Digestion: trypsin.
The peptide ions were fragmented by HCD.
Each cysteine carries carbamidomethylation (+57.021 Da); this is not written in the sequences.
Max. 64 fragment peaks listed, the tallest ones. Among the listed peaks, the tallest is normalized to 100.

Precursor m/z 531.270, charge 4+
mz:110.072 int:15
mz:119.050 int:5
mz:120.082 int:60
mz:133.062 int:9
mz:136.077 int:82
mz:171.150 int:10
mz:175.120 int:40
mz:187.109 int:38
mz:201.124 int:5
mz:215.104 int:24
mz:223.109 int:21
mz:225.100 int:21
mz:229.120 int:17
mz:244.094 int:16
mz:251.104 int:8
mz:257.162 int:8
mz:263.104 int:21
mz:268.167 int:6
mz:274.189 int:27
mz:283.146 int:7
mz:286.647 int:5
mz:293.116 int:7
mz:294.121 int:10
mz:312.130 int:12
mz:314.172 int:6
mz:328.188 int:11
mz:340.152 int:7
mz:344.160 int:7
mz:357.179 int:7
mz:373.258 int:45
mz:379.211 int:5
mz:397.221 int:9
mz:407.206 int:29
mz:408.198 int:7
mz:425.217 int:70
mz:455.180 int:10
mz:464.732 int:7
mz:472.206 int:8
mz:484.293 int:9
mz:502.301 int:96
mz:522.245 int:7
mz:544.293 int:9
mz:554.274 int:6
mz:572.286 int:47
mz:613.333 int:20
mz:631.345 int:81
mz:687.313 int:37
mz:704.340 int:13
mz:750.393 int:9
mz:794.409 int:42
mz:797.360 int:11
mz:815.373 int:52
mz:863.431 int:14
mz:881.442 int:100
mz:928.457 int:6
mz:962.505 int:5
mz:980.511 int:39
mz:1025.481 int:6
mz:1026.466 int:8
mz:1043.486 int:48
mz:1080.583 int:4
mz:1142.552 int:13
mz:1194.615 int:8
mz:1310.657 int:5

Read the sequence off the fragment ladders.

With a charge of 4+, the precursor at m/z 531.270 amounts to 2121.051 Da as a neutral molecule.

y ions in order from the C-terminus, measured from water plus a proton (19.018):
y1 175.120: +156.102 = R
y2 274.189: +99.069 = V
y3 373.258: +99.069 = V
y4 502.301: +129.043 = E
y5 631.345: +129.044 = E
y6 794.409: +163.064 = Y
y7 881.442: +87.033 = S
y8 980.511: +99.069 = V
y10 1194.615: +214.104 = maybe D + V; order not shown
End of the y ladder to MH+: 927.44 = a gap, left open

b series | from N-terminus | start H+ (1.007):
b2 225.100: +224.093 = maybe H + S; order not shown
b3 312.130: +87.030 = S
b4 425.217: +113.087 = L/I
b5 572.286: +147.069 = F
b6 687.313: +115.027 = D
b7 815.373: +128.060 = Q
b8 928.457: +113.084 = L/I
b9 1043.486: +115.029 = D
b10 1142.552: +99.066 = V

Together the steps give (224.093 Da)SLFDQLDVVSYEEVVR, with each open stretch written as its mass. Leu and Ile weigh the same, so both are written L.

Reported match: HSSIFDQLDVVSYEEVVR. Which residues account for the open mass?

HS weighs 224.091, for the gap of 224.093.
Total: 2121.038 Da calculated, 2121.051 Da from the precursor.

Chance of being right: 99%
Annotation: [(175.120, "y1 +R"), (274.189, "y2 +V"), (373.258, "y3 +V"), (502.301, "y4 +E"), (631.345, "y5 +E"), (794.409, "y6 +Y"), (881.442, "y7 +S"), (980.511, "y8 +V"), (1194.615, "y10 +DV"), (225.100, "b2 +HS"), (312.130, "b3 +S"), (425.217, "b4 +I"), (572.286, "b5 +F"), (286.647, "b5++"), (687.313, "b6 +D"), (344.160, "b6++"), (815.373, "b7 +Q"), (928.457, "b8 +L"), (464.732, "b8++"), (1043.486, "b9 +D"), (522.245, "b9++"), (1142.552, "b10 +V"), (257.162, "y2-NH3"), (484.293, "y4-H2O"), (613.333, "y5-H2O"), (863.431, "y7-H2O"), (962.505, "y8-H2O"), (294.121, "b3-H2O"), (407.206, "b4-H2O"), (554.274, "b5-H2O"), (797.360, "b7-H2O"), (1025.481, "b9-H2O"), (1026.466, "b9-NH3"), (1310.657, "b12-H2O"), (397.221, "a4"), (544.293, "a5"), (187.109, "int. VS"), (201.124, "int. SI"), (215.104, "int. DV"), (223.109, "int. SY-CO"), (229.120, "int. LD"), (244.094, "int. DQ"), (251.104, "int. SY"), (263.104, "int. FD"), (293.116, "int. YE"), (314.172, "int. DVV"), (328.188, "int. LDV"), (357.179, "int. DQL"), (472.206, "int. DQLD"), (110.072, "imm H"), (120.082, "imm F"), (136.077, "imm Y")]